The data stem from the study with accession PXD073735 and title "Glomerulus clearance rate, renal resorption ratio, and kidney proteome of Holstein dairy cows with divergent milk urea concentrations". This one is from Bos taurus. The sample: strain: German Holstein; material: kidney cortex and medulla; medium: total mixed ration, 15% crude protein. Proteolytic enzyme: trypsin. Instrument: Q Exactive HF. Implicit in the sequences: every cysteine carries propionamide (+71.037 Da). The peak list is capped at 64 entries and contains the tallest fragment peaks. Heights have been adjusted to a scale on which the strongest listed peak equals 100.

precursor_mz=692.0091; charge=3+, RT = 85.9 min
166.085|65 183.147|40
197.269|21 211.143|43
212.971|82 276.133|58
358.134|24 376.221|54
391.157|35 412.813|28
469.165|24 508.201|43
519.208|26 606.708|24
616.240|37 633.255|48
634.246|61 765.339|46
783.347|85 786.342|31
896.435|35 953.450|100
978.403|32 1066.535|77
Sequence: EPSPDSGLLGLFQDQNPLF
Conf.: 0.90
Modified residues: none; Elemental formula: C94H140N22O31; Bonds covered: 6 of 18; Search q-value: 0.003; Neutral mass: 2073.005 Da; Residues the ladder does not order: E1-L8, F12-N16, P17-L18
Explained peaks:
y1	166.085
y3	376.221
b8	783.347
b9	896.435
b10	953.450
b11	1066.535
b5-H2O	508.201
b8-H2O	765.339
int(PL-CO)	183.147
int(PL)	211.143
int(FQ)	276.133
int(DQN)	358.134
int(FQD)	391.157